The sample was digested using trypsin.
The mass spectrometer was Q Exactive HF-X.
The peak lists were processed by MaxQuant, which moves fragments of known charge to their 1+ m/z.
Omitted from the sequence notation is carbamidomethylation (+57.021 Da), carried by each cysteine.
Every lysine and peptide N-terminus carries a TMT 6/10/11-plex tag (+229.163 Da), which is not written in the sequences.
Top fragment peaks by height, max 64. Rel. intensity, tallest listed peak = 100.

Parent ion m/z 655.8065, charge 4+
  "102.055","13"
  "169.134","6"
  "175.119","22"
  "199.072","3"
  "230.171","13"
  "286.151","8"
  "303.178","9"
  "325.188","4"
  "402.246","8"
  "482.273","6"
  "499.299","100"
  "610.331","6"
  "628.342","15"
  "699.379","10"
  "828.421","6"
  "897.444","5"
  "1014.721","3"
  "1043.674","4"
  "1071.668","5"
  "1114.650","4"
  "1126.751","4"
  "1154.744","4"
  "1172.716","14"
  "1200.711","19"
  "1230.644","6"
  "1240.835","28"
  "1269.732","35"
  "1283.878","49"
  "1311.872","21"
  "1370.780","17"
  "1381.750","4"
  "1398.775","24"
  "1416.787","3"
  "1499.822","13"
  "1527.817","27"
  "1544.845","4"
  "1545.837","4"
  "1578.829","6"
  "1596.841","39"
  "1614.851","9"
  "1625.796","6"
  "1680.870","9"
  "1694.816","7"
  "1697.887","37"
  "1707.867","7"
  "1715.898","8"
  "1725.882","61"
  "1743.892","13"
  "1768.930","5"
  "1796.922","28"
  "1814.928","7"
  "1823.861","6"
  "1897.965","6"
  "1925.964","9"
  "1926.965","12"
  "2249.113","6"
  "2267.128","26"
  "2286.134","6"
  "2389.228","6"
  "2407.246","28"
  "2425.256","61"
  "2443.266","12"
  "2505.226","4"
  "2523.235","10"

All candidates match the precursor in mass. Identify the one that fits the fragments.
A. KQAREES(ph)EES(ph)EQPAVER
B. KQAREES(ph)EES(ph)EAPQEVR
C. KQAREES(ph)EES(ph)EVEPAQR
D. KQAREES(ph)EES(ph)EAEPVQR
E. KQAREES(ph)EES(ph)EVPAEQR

D: KQAREES(ph)EES(ph)EAEPVQR. Count the b and y ions that match: 6 for A, 7 for B, 7 for C, 10 for D and 7 for E.

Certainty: very high
Ion assignments:
102.055 imm(E)
175.119 y1
230.171 whole tag
286.151 y2-NH3
303.178 y2
325.188 int PVQ
402.246 y3
482.273 y4-NH3
499.299 y4
610.331 y5-H2O
628.342 y5
699.379 y6
828.421 y7
897.444 y8-H3PO4
1043.674 a5
1071.668 b5
1172.716 a6
1200.711 b6
1269.732 b7-H3PO4
1398.775 b8-H3PO4
1527.817 b9-H3PO4
1625.796 b9
1694.816 b10-H3PO4
1823.861 b11-H3PO4